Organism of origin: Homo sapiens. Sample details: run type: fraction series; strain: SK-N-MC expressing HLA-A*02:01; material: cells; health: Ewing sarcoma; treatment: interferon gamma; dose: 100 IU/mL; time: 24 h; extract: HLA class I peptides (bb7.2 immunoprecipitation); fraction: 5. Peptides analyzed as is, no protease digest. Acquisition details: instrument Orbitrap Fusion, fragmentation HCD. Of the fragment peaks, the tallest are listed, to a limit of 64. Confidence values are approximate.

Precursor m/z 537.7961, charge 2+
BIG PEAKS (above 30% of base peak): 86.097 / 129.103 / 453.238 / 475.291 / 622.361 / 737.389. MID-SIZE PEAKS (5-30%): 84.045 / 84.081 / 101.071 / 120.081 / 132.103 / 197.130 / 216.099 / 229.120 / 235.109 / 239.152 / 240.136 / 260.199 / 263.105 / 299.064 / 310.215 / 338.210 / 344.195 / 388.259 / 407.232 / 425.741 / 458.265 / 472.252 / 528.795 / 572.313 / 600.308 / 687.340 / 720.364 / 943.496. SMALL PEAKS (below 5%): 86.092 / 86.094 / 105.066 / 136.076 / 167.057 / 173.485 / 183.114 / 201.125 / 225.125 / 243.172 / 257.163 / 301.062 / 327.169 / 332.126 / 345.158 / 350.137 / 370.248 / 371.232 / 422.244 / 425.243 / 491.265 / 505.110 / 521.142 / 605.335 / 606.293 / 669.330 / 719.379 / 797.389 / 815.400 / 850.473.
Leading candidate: [Gln->pyro-Glu]-QLLDFSQKL 99%
Chemical formula: C50H79N11O15 | Calculated mass: 1073.5757 Da | Error: +1.8 ppm | Matched intensity: 84% | Cleavages seen: 7 of 8 | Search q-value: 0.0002 | Organism: Homo sapiens
Fragment matches: [(132.103, "y1"), (260.199, "y2"), (388.259, "y3"), (475.291, "y4"), (622.361, "y5"), (737.389, "y6"), (850.473, "y7"), (425.741, "y7^2+"), (225.125, "b2"), (338.210, "b3"), (453.238, "b4"), (600.308, "b5"), (687.340, "b6"), (815.400, "b7"), (943.496, "b8"), (472.252, "b8^2+"), (243.172, "y2-17"), (370.248, "y3-18"), (371.232, "y3-17"), (458.265, "y4-17"), (605.335, "y5-17"), (719.379, "y6-18"), (720.364, "y6-17"), (669.330, "b6-18"), (797.389, "b7-18"), (84.045, "a1"), (197.130, "a2"), (310.215, "a3"), (425.243, "a4"), (572.313, "a5"), (528.795, "prec-18^2+"), (201.125, "int LD-28"), (216.099, "int SQ"), (229.120, "int LD"), (235.109, "int FS"), (257.163, "int QK"), (263.105, "int DF"), (332.126, "int DFS-18"), (344.195, "int SQK"), (350.137, "int DFS"), (491.265, "int FSQK"), (84.081, "imm. K-17"), (86.097, "imm. L/I"), (101.071, "imm. Q"), (120.081, "imm. F")]